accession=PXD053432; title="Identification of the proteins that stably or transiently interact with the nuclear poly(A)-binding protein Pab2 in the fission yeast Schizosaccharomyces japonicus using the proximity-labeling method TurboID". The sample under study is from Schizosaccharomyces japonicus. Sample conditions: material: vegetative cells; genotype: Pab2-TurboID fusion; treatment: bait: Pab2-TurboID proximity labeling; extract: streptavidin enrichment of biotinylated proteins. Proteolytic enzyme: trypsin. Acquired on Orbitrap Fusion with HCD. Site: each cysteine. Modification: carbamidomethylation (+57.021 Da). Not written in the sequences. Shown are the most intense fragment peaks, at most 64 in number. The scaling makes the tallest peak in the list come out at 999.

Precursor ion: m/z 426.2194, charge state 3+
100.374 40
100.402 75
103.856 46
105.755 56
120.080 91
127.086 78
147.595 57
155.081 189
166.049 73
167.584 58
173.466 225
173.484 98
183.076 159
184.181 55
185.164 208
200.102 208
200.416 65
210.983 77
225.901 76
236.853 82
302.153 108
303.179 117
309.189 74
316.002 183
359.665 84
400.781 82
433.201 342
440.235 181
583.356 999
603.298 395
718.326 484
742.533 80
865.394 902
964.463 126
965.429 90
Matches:
#1 AQLVFDYHQR - 99%
Precursor error: +0.3 ppm
Cleavages seen: 7 of 9
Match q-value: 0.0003
Order taken from the database: A1-Q2, Q9-R10
Identified fragments:
mz,ion
303.179,y2
440.235,y3
603.298,y4
302.153,y4 2+
718.326,y5
359.665,y5 2+
865.394,y6
433.201,y6 2+
964.463,y7
200.102,b2
183.076,b2-NH3
120.080,imm F